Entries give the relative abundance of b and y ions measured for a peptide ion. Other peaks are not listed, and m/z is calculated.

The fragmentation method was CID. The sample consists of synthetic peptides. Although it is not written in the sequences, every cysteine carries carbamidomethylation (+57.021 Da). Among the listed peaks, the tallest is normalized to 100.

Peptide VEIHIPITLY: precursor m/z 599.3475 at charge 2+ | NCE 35
* 182.081 -> 10 (y1)
* 229.118 -> 3 (b2)
* 295.165 -> 15 (y2)
* 296.676 -> 2 (b5++)
* 342.202 -> 1 (b3)
* 396.213 -> 11 (y3)
* 452.269 -> 18 (b8++)
* 479.261 -> 3 (b4)
* 509.297 -> 100 (y4)
* 592.345 -> 24 (b5)
* 606.350 -> 10 (y5)
* 689.398 -> 2 (b6)
* 719.434 -> 2 (y6)
* 802.482 -> 33 (b7)
* 856.493 -> 2 (y7)
* 903.530 -> 39 (b8)
* 969.577 -> 4 (y8)
* 1016.614 -> 38 (b9)

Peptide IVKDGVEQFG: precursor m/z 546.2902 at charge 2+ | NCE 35
* 213.160 -> 17 (b2)
* 223.108 -> 16 (y2)
* 341.255 -> 4 (b3)
* 351.166 -> 5 (y3)
* 371.211 -> 1 (b7++)
* 435.240 -> 5 (b8++)
* 440.214 -> 1 (y8++)
* 456.282 -> 4 (b4)
* 480.209 -> 11 (y4)
* 489.748 -> 10 (y9++)
* 508.774 -> 34 (b9++)
* 579.277 -> 3 (y5)
* 612.372 -> 22 (b6)
* 636.299 -> 2 (y6)
* 741.414 -> 15 (b7)
* 751.326 -> 21 (y7)
* 869.473 -> 36 (b8)
* 879.421 -> 100 (y8)
* 978.489 -> 6 (y9)

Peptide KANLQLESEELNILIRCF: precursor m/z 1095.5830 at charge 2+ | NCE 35
* 326.117 -> 1 (y2)
* 427.266 -> 6 (b4)
* 482.218 -> 37 (y3)
* 555.325 -> 6 (b5)
* 589.324 -> 1 (y9++)
* 595.302 -> 28 (y4)
* 653.845 -> 2 (y10++)
* 668.409 -> 13 (b6)
* 685.352 -> 2 (b12++)
* 697.361 -> 1 (y11++)
* 708.386 -> 76 (y5)
* 741.894 -> 6 (b13++)
* 761.882 -> 1 (y12++)
* 797.452 -> 22 (b7)
* 798.436 -> 6 (b14++)
* 818.424 -> 1 (y13++)
* 821.470 -> 25 (y6)
* 882.453 -> 2 (y14++)
* 884.484 -> 7 (b8)
* 933.028 -> 33 (b16++)
* 935.513 -> 48 (y7)
* 938.995 -> 2 (y15++)
* 996.017 -> 7 (y16++)
* 1013.044 -> 28 (b17++)
* 1013.526 -> 28 (b9)
* 1031.536 -> 9 (y17++)
* 1048.597 -> 45 (y8)
* 1142.569 -> 16 (b10)
* 1177.640 -> 48 (y9)
* 1255.653 -> 19 (b11)
* 1306.682 -> 29 (y10)
* 1369.696 -> 13 (b12)
* 1393.714 -> 100 (y11)
* 1482.780 -> 36 (b13)
* 1522.757 -> 69 (y12)
* 1595.864 -> 19 (b14)
* 1635.841 -> 62 (y13)
* 1708.948 -> 25 (b15)
* 1763.900 -> 22 (y14)
* 1876.984 -> 11 (y15)
* 1991.027 -> 5 (y16)

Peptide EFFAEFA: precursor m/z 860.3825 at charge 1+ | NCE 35
* 277.118 -> 1 (b2)
* 366.166 -> 2 (y3)
* 424.187 -> 3 (b3)
* 437.203 -> 2 (y4)
* 495.224 -> 9 (b4)
* 584.271 -> 6 (y5)
* 624.266 -> 51 (b5)
* 731.340 -> 3 (y6)
* 771.335 -> 100 (b6)

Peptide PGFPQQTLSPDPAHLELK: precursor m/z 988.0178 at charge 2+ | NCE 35
* 389.239 -> 10 (y3)
* 502.324 -> 7 (y4)
* 510.280 -> 1 (y9++)
* 527.261 -> 5 (b5)
* 639.382 -> 6 (y5)
* 655.320 -> 10 (b6)
* 660.862 -> 10 (y12++)
* 710.420 -> 2 (y6)
* 724.891 -> 2 (y13++)
* 756.367 -> 5 (b7)
* 793.902 -> 4 (b15++)
* 807.472 -> 100 (y7)
* 837.446 -> 44 (y15++)
* 858.423 -> 31 (b16++)
* 869.452 -> 12 (b8)
* 910.981 -> 16 (y16++)
* 914.965 -> 21 (b17++)
* 922.499 -> 3 (y8)
* 939.491 -> 9 (y17++)
* 956.484 -> 29 (b9)
* 1019.552 -> 31 (y9)
* 1053.536 -> 1 (b10)
* 1106.584 -> 33 (y10)
* 1168.563 -> 63 (b11)
* 1219.668 -> 13 (y11)
* 1320.716 -> 11 (y12)
* 1336.653 -> 3 (b13)
* 1448.774 -> 2 (y13)
* 1473.712 -> 7 (b14)
* 1586.796 -> 5 (b15)
* 1673.886 -> 3 (y15)
* 1715.839 -> 1 (b16)

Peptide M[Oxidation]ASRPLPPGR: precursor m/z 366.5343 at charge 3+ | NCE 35
* 213.627 -> 46 (y4++)
* 219.080 -> 8 (b2)
* 329.193 -> 77 (y3)
* 336.679 -> 100 (b6++)
* 385.205 -> 15 (b7++)
* 426.246 -> 100 (y4)
* 440.262 -> 77 (y8++)
* 462.213 -> 8 (b4)
* 475.780 -> 38 (y9++)
* 672.350 -> 15 (b6)

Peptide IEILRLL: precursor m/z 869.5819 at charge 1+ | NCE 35
* 356.218 -> 13 (b3)
* 401.287 -> 3 (y3)
* 469.302 -> 6 (b4)
* 514.371 -> 9 (y4)
* 625.403 -> 69 (b5)
* 627.455 -> 100 (y5)
* 738.487 -> 27 (b6)
* 756.498 -> 53 (y6)

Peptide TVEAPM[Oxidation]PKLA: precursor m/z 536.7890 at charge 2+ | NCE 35
* 201.123 -> 35 (b2)
* 203.139 -> 4 (y2)
* 288.165 -> 2 (y5++)
* 330.166 -> 12 (b3)
* 331.234 -> 2 (y3)
* 336.691 -> 11 (y6++)
* 372.210 -> 2 (y7++)
* 401.203 -> 21 (b4)
* 428.287 -> 40 (y4)
* 435.723 -> 8 (b8++)
* 436.731 -> 15 (y8++)
* 486.265 -> 10 (y9++)
* 492.265 -> 49 (b9++)
* 498.256 -> 12 (b5)
* 575.322 -> 2 (y5)
* 645.291 -> 25 (b6)
* 672.375 -> 54 (y6)
* 742.344 -> 2 (b7)
* 743.412 -> 29 (y7)
* 870.439 -> 10 (b8)
* 872.455 -> 100 (y8)
* 983.523 -> 1 (b9)

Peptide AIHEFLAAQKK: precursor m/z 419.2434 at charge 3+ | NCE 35
* 185.128 -> 4 (b2)
* 237.655 -> 2 (y4++)
* 273.174 -> 6 (y5++)
* 322.187 -> 2 (b3)
* 356.195 -> 2 (b6++)
* 391.713 -> 1 (b7++)
* 403.266 -> 5 (y3)
* 451.230 -> 1 (b4)
* 467.771 -> 8 (y8++)
* 474.303 -> 12 (y4)
* 536.301 -> 100 (y9++)
* 545.341 -> 14 (y5)
* 592.843 -> 2 (y10++)
* 598.298 -> 7 (b5)
* 711.382 -> 5 (b6)
* 782.420 -> 2 (b7)
* 805.493 -> 2 (y7)

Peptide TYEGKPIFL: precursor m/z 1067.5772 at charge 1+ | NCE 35
* 394.161 -> 16 (b3)
* 451.182 -> 19 (b4)
* 489.307 -> 32 (y4)
* 579.277 -> 35 (b5)
* 617.402 -> 7 (y5)
* 674.424 -> 39 (y6)
* 676.330 -> 6 (b6)
* 789.414 -> 54 (b7)
* 803.466 -> 14 (y7)
* 936.483 -> 100 (b8)
* 966.529 -> 2 (y8)

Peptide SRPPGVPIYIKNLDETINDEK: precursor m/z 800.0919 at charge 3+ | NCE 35
* 244.140 -> 6 (b2)
* 276.155 -> 10 (y2)
* 309.658 -> 2 (y5++)
* 341.193 -> 2 (b3)
* 346.198 -> 4 (b7++)
* 360.182 -> 2 (y6++)
* 391.182 -> 6 (y3)
* 402.740 -> 2 (b8++)
* 424.703 -> 4 (y7++)
* 438.246 -> 2 (b4)
* 482.217 -> 4 (y8++)
* 484.272 -> 20 (b9++)
* 495.267 -> 4 (b5)
* 505.225 -> 12 (y4)
* 538.759 -> 3 (y9++)
* 540.814 -> 11 (b10++)
* 594.336 -> 34 (b6)
* 595.780 -> 11 (y10++)
* 604.861 -> 7 (b11++)
* 618.309 -> 9 (y5)
* 659.828 -> 13 (y11++)
* 661.883 -> 24 (b12++)
* 691.389 -> 6 (b7)
* 716.370 -> 13 (y12++)
* 718.425 -> 25 (b13++)
* 719.357 -> 27 (y6)
* 775.938 -> 100 (b14++)
* 804.473 -> 14 (b8)
* 840.459 -> 11 (b15++)
* 848.400 -> 42 (y7)
* 854.444 -> 3 (y14++)
* 890.983 -> 10 (b16++)
* 902.970 -> 8 (y15++)
* 947.525 -> 15 (b17++)
* 952.504 -> 3 (y16++)
* 963.427 -> 44 (y8)
* 967.536 -> 44 (b9)
* 981.015 -> 6 (y17++)
* 1004.547 -> 10 (b18++)
* 1029.541 -> 5 (y18++)
* 1062.060 -> 96 (b19++)
* 1076.511 -> 26 (y9)
* 1078.068 -> 46 (y19++)
* 1080.620 -> 59 (b10)
* 1126.582 -> 21 (b20++)
* 1156.118 -> 3 (y20++)
* 1190.554 -> 66 (y10)
* 1208.715 -> 13 (b11)
* 1318.649 -> 13 (y11)
* 1322.758 -> 2 (b12)
* 1431.733 -> 3 (y12)
* 1435.842 -> 1 (b13)
* 1550.869 -> 1 (b14)
* 1594.796 -> 2 (y13)

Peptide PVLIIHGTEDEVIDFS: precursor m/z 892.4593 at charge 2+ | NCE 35
* 310.213 -> 2 (b3)
* 368.145 -> 2 (y3)
* 423.297 -> 3 (b4)
* 481.229 -> 5 (y4)
* 536.381 -> 2 (b5)
* 538.293 -> 2 (b10++)
* 602.814 -> 11 (b11++)
* 652.348 -> 24 (b12++)
* 673.440 -> 4 (b6)
* 681.315 -> 2 (y12++)
* 709.340 -> 14 (y6)
* 730.461 -> 2 (b7)
* 737.857 -> 2 (y13++)
* 766.404 -> 100 (b14++)
* 794.399 -> 1 (y14++)
* 824.367 -> 2 (y7)
* 831.509 -> 7 (b8)
* 839.938 -> 35 (b15++)
* 843.933 -> 2 (y15++)
* 953.410 -> 1 (y8)
* 960.551 -> 5 (b9)
* 1075.578 -> 6 (b10)
* 1111.479 -> 1 (y10)
* 1204.621 -> 14 (b11)
* 1248.538 -> 2 (y11)
* 1303.689 -> 28 (b12)
* 1361.622 -> 2 (y12)
* 1416.773 -> 19 (b13)
* 1474.706 -> 1 (y13)
* 1531.800 -> 9 (b14)